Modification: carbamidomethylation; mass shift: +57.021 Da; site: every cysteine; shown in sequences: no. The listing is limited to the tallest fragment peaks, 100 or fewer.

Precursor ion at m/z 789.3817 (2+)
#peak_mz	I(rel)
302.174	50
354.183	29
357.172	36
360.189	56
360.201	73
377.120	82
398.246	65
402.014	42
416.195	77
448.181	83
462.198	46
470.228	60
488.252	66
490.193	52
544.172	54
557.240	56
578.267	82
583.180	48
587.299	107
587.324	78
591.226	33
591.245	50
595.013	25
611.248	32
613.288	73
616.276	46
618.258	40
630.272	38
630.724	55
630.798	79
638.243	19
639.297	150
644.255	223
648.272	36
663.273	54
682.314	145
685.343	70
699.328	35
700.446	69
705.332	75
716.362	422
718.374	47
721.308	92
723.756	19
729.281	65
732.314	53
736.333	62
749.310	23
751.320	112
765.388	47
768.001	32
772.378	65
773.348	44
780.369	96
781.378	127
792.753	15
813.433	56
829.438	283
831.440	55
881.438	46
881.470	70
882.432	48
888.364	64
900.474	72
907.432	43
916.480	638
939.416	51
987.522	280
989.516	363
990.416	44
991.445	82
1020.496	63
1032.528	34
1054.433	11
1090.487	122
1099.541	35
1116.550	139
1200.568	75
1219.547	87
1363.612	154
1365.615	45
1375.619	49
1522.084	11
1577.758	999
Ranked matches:
- TLSCEASLEVQGQR (0.99)
Molecular formula: C63H108N20O25S; Precursor mass error: -1.7 ppm; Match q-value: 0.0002; Organism: Mus musculus; Precursor neutral mass: 1576.749 Da; Stretches of unproven order: T1-L2, G12-R14
Annotation:
- 1577.758: precursor
- 916.480: y(8)
- 716.362: y(6)
- 829.438: y(7)
- 987.522: y(9)
- 1363.612: y(12)
- 682.314: y(12)++
- 1116.550: y(10)
- 1090.487: b(10)
- 780.369: precursor-H2O++
- 991.445: b(9)
- 587.324: y(5)
- 1200.568: b(11)-H2O
- 360.201: y(3)
- 488.252: y(4)
- 490.193: internal LSCE
- 302.174: b(3)
- 591.245: b(5)
- 462.198: b(4)
- 357.172: internal EVQ
- 1099.541: y(10)-NH3
- 699.328: y(6)-NH3
- 749.310: b(7)

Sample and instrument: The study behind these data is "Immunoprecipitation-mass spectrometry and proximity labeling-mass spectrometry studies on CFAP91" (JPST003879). Species: Mus musculus. Recorded for this sample: method: nanoLC-MS/MS, timsTOF Pro. The proteins were cleaved with trypsin.